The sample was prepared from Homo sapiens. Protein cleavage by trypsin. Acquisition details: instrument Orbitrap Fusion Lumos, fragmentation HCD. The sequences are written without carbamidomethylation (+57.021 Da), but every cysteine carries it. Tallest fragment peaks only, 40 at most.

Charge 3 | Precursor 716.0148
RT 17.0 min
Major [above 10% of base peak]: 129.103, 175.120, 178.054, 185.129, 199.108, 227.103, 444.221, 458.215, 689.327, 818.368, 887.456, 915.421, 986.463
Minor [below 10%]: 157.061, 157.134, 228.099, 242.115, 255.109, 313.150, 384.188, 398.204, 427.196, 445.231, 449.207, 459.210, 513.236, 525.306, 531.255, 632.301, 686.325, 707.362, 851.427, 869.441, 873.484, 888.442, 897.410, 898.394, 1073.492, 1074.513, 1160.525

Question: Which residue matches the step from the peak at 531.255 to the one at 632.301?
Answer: The two peaks differ by 101.046; this matches threonine (T), residue mass 101.048.

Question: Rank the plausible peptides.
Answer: LASTAVESAGVSSAPEGTSPGDR 99%

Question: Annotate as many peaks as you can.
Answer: y1 +R = 175.120; y4 +PGD = 444.221; y5 +S = 531.255; y6 +T = 632.301; y7 +G = 689.327; y8 +E = 818.368; y9 +P = 915.421; y9^2+ = 458.215; y10 +A = 986.463; y11 +S = 1073.492; y12 +S = 1160.525; b2 +LA = 185.129; b10 = 887.456; y4-NH3 = 427.196; y9-H2O = 897.410; y9-NH3 = 898.394; y9-H2O^2+ = 449.207; b6-H2O = 525.306; b10-H2O = 869.441; a2 = 157.134; internal PE-CO = 199.108; internal PE = 227.103; internal SPG = 242.115

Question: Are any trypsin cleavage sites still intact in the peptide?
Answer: No missed cleavages.

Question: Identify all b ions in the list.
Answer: b2 and b10.

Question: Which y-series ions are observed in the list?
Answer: y1, y4, y5, y6, y7, y8, y9, y10, y11 and y12.

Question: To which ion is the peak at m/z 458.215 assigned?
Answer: The peak at m/z 458.215 comes from y9^2+, that is, the last 9 residues (PEGTSPGDR), charge 2+.